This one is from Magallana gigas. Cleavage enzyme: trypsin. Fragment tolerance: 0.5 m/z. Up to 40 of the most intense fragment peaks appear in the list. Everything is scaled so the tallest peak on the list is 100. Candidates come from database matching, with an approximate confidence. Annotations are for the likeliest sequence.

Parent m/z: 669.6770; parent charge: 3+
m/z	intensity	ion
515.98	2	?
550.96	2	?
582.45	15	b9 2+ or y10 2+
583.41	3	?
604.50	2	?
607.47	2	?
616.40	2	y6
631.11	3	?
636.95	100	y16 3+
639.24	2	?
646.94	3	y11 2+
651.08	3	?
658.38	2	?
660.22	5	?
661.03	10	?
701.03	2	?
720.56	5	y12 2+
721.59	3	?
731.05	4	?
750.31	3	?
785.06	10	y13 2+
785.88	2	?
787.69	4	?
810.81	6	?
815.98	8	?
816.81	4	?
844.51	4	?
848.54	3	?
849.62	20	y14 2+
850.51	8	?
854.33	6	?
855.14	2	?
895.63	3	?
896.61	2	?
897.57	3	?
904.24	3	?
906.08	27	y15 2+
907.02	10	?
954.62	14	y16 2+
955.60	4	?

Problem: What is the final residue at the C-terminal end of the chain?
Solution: Lysine (K)

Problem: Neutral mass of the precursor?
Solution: By the relation M = (m/z − 1.00728) × 3, M is 2006.009 Da.

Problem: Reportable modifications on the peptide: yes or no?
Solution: None.

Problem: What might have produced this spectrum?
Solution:
#1 VPLEEFEYRIDNVNAAK, secure

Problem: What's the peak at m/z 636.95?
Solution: m/z 636.95 is assigned as y16 3+, that is, the last 16 residues (PLEEFEYRIDNVNAAK), charge 3+.

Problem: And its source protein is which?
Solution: Mitochondrial-processing peptidase subunit beta (A0A8W8LKQ2), residues 422 to 438 (other genes whose proteins hold it: 10).

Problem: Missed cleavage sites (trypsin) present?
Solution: No cut occurred after R9, so the count is 1.

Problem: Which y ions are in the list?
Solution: y6, y11, y12, y13, y14, y15 and y16.